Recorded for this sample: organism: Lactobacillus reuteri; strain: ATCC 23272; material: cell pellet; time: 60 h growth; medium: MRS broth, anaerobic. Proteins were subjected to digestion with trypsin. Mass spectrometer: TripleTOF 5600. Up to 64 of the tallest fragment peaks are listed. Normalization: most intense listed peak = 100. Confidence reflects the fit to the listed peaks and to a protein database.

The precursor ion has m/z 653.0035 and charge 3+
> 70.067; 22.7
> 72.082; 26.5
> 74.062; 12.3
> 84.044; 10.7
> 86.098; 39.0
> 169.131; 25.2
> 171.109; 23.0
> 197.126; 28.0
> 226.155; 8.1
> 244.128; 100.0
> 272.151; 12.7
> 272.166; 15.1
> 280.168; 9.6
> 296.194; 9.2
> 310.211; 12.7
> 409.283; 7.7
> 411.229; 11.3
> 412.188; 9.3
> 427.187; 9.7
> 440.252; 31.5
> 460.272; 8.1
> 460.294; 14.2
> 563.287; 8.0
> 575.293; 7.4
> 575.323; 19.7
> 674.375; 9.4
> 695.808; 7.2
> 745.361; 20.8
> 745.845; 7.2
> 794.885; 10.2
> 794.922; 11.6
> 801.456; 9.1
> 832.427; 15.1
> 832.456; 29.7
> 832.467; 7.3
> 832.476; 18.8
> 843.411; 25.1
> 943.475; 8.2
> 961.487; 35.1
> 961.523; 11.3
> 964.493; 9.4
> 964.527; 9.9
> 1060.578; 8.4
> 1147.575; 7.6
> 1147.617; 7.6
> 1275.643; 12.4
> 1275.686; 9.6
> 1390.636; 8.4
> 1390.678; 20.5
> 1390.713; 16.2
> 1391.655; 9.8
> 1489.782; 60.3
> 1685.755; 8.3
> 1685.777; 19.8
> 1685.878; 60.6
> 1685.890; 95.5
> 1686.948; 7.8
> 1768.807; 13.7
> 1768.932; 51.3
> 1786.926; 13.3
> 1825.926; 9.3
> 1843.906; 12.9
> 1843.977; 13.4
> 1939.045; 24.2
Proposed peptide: IGTPVVDGASVEGTVDKQGK 99%
Mods: none
Calculated monoisotopic mass: 1956.0164 Da
Explained intensity: 62%
Backbone bonds with an ion: 15 of 19
Source protein: Large ribosomal subunit protein bL21 (rplU, A5VKS5)
Measured neutral mass: 1955.989 Da
Order taken from the database: G8-A9, G13-T14, K17-G19
Peak assignments: 70.067 -> immonium P, 72.082 -> immonium V, 74.062 -> y(1)++, 84.044 -> immonium E-H2O, 86.098 -> immonium L/I, 169.131 -> int(PV-CO), 171.109 -> b(2), 197.126 -> int(PV), 244.128 -> int(DK), 272.166 -> b(3), 296.194 -> int(PVV), 411.229 -> int(PVVD), 460.294 -> y(4), 575.323 -> y(5), 674.375 -> y(6), 745.361 -> y(15)++, 794.922 -> y(16)++, 832.456 -> y(8), 843.411 -> y(17)++, 943.475 -> y(9)-H2O, 961.487 -> y(9), 1060.578 -> y(10), 1147.575 -> y(11), 1275.643 -> y(13), 1390.678 -> y(14), 1489.782 -> y(15), 1685.878 -> y(17), 1768.932 -> y(18)-H2O, 1786.926 -> y(18), 1825.926 -> y(19)-H2O, 1843.906 -> y(19)